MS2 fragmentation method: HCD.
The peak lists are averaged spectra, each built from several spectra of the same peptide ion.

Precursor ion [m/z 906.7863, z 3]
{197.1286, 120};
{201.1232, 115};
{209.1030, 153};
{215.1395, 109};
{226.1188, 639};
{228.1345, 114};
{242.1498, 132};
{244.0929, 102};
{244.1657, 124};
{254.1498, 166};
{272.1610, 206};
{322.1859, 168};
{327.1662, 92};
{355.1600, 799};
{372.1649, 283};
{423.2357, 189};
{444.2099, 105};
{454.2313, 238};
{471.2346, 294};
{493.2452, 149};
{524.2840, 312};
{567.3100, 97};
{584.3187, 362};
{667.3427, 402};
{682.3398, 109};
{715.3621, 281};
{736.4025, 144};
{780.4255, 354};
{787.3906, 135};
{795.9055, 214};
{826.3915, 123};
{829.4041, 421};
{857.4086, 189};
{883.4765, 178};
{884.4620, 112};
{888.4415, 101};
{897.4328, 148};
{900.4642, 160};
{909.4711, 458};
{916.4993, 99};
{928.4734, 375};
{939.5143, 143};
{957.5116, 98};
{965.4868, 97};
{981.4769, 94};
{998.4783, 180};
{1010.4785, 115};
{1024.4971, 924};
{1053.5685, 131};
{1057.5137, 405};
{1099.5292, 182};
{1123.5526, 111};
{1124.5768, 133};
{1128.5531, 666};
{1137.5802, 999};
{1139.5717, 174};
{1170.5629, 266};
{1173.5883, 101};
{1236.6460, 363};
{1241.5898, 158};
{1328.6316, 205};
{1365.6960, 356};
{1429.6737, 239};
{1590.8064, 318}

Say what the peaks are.
322.1859 -> y2, 423.2357 -> y3, 524.2840 -> y4, 667.3427 -> y5, 780.4255 -> y6, 909.4711 -> y7, 1024.4971 -> y8, 1137.5802 -> y9, 1236.6460 -> y10, 1365.6960 -> y11, 1590.8064 -> y13, 795.9055 -> y13++, 209.1030 -> b2, 372.1649 -> b3, 471.2346 -> b4, 584.3187 -> b5, 715.3621 -> b6, 829.4041 -> b7, 928.4734 -> b8, 1057.5137 -> b9, 1128.5531 -> b10, 787.3906 -> y13-NH3++, 226.1188 -> int PQ, 355.1600 -> int PQE, 454.2313 -> int PQEV, 567.3100 -> int PQEVI, 682.3398 -> int PQEVID

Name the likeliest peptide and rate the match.
AHYVLMNVEAPQEVIDELE[Methyl]TTFR, 99%

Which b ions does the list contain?
b2, b3, b4, b5, b6, b7, b8, b9 and b10.

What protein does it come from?
Small ribosomal subunit protein bS6 (rpsF, P02358), residues 57 to 79.

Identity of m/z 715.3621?
The ion b6 accounts for m/z 715.3621: the first 6 residues (AHYVLM), charge 1+.